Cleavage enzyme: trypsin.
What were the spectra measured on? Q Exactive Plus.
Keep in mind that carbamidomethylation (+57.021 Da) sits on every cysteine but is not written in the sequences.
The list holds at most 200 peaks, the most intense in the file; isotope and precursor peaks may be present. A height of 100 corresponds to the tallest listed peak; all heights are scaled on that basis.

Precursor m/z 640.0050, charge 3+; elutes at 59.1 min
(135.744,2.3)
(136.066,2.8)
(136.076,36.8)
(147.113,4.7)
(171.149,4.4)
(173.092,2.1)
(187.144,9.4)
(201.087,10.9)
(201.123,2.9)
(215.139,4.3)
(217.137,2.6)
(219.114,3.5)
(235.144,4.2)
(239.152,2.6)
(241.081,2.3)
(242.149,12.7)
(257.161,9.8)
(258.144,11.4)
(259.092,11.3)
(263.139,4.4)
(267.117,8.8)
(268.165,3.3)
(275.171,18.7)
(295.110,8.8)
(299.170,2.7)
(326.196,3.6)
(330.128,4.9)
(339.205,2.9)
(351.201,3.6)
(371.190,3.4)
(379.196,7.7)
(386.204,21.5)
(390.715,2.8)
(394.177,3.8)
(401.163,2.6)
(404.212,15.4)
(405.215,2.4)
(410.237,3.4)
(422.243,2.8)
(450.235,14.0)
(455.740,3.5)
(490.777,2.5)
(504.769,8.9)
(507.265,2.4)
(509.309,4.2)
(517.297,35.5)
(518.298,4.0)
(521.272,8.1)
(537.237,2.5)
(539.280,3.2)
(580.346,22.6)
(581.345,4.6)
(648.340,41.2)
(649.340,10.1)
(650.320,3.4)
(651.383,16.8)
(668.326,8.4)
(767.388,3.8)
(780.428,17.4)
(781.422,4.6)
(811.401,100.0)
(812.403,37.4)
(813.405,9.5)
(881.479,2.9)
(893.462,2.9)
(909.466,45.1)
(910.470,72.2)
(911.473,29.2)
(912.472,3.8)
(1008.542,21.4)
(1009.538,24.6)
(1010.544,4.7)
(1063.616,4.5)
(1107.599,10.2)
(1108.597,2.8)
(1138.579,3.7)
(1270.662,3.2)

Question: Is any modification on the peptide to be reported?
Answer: Yes (oxidation on M13).

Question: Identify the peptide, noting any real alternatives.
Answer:
  LQGPLAAEEVVFM[Oxidation]LEQK: 0.99

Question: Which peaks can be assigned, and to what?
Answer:
147.113,y1
173.092,int(AE-CO)
201.087,int(AE)
241.081,int(EE-H2O)
242.149,b2
257.161,y2-H2O
258.144,y2-NH3
259.092,int(EE)
267.117,int(FM[Oxidation]-CO)
268.165,int(GPL)
275.171,y2
295.110,int(FM[Oxidation])
299.170,b3
330.128,int(AEE)
339.205,int(GPLA)
371.190,int(LEQ)
379.196,b4-NH3
386.204,y3-H2O
394.177,int(VFM[Oxidation])
401.163,int(AAEE)
404.212,y3
405.215,y3 M+1
455.740,y7++
507.265,int(VFM[Oxidation]L)
509.309,b5
517.297,y4
518.298,y4 M+1
537.237,int(FM[Oxidation]LE)
580.346,b6
581.345,b6 M+1
651.383,b7
780.428,b8
811.401,y6
812.403,y6 M+1
813.405,y6 M+2
909.466,b9
910.470,y7
911.473,y7 M+1
912.472,y7 M+2
1008.542,b10
1009.538,y8
1010.544,y8 M+1
1107.599,b11
1108.597,b11 M+1
1138.579,y9